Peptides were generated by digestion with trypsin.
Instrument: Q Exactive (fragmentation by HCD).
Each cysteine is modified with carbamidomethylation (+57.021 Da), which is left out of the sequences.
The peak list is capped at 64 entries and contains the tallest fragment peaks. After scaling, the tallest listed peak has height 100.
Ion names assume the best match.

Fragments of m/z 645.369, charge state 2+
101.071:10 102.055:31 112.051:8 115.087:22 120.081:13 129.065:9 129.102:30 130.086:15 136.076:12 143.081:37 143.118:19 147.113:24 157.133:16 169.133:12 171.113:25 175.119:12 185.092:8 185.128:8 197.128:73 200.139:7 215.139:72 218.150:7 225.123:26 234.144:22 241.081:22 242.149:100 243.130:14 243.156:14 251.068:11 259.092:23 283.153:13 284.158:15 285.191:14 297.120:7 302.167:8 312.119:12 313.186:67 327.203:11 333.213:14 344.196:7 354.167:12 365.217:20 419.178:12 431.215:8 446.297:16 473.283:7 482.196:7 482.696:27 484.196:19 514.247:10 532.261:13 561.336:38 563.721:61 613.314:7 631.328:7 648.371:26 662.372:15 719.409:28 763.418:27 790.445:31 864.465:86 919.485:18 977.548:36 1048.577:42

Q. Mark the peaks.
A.
m/z 147.113: y1
m/z 234.144: y2
m/z 333.213: y3
m/z 446.297: y4
m/z 662.372: y6
m/z 763.418: y7
m/z 864.465: y8
m/z 977.548: y9
m/z 1048.577: y10
m/z 143.081: b2
m/z 242.149: b3
m/z 313.186: b4
m/z 129.102: y1-H2O
m/z 130.086: y1-NH3
m/z 115.087: a2
m/z 285.191: a4
m/z 419.178: internal TTTD
m/z 431.215: internal TTDL

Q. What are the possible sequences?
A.
- AAVAITTTDLVSK, 99%
Further peaks fit a co-eluting peptide: ELEEAASPVFAK/2 at m/z 645.83, with y2 218.150, y3 365.217, y5 561.336, y6 648.371, y7 719.409, y8 790.445, y9 919.485